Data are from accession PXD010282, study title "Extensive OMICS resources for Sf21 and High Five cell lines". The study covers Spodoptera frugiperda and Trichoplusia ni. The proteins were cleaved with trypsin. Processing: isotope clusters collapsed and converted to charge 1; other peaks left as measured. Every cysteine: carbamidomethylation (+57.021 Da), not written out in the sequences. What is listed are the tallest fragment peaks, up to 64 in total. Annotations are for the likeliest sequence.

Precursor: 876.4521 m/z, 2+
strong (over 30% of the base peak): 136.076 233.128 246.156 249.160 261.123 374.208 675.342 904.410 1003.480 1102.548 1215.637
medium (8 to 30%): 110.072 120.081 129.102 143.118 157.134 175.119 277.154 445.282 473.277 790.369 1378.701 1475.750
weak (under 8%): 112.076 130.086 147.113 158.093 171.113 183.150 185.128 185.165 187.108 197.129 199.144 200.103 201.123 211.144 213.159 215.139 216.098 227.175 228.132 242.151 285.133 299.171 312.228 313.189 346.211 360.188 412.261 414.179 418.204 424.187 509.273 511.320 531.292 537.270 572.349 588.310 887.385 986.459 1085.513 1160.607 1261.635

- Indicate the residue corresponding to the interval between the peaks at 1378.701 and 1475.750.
  The peaks are 97.049 apart, matching proline (P) with residue mass 97.053.

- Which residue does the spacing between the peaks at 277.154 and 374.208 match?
  Observed 97.054, residue mass 97.053, matched to proline (P).

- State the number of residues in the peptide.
  Residues: 16.

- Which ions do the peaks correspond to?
  - y1 +R, 175.119
- y2 +A, 246.156
- y4 +GD, 418.204
- y5 +L, 531.292
- y6 +G, 588.310
- y7 +S, 675.342
- y8 +D, 790.369
- y9 +N, 904.410
- y10 +V, 1003.480
- y11 +V, 1102.548
- y12 +L, 1215.637
- y13 +Y, 1378.701
- y14 +P, 1475.750
- b2 +IY, 277.154
- b3 +P, 374.208
- b4 +Y, 537.270
- y1-NH3, 158.093
- y9-NH3, 887.385
- y10-NH3, 986.459
- y11-NH3, 1085.513
- a2, 249.160
- a3, 346.211
- a4, 509.273
- int(GL-CO), 143.118
- int(GL), 171.113
- int(LV-CO), 185.165
- int(VV), 199.144
- int(LV), 213.159
- int(GLG), 228.132
- int(YP-CO), 233.128
- int(YP), 261.123
- int(LVV), 312.228
- int(VVN), 313.189
- int(YPY), 424.187
- int(PYLV), 473.277
- immonium Y, 136.076

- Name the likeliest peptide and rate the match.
    IYPYLVVNDSGLGDAR [secure, 99%]